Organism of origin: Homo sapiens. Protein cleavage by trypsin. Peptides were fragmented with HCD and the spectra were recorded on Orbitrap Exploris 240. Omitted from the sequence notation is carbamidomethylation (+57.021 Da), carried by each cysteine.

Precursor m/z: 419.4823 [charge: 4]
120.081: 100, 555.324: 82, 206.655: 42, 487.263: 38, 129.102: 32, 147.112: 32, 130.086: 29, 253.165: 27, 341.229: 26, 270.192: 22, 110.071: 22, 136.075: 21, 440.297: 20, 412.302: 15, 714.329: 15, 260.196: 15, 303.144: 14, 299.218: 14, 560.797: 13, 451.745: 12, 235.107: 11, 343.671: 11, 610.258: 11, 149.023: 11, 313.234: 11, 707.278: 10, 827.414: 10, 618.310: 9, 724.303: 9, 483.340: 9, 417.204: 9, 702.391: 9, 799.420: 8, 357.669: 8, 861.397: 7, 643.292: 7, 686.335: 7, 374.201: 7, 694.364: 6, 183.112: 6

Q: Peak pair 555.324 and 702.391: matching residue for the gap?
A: They sit 147.067 apart, and that matches phenylalanine (F) (residue mass 147.068).

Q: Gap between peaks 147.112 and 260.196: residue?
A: A difference of 113.084 is observed; it matches leucine or isoleucine (L/I), residue mass 113.084.

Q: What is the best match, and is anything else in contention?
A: LRAVDFAERHGYIK
Confidence: 99%

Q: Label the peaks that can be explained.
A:
mz,ion
110.071,imm. H
120.081,imm. F
129.102,y(1)-18
130.086,y(1)-17
136.075,imm. Y
147.112,y(1)
253.165,b(2)-17
260.196,y(2)
270.192,b(2)
313.234,a(3)
341.229,b(3)
374.201,y(9)^3+
412.302,a(4)
440.297,b(4)
487.263,y(8)^2+
555.324,b(5)
560.797,y(9)^2+
618.310,y(10)^2+
694.364,y(12)-18^2+
702.391,b(6)

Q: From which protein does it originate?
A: Large ribosomal subunit protein uL2 (RPL8, P62917), residues 29 to 42.

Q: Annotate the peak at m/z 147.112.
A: That peak, m/z 147.112, is y(1): the last residue (K), charge 1+.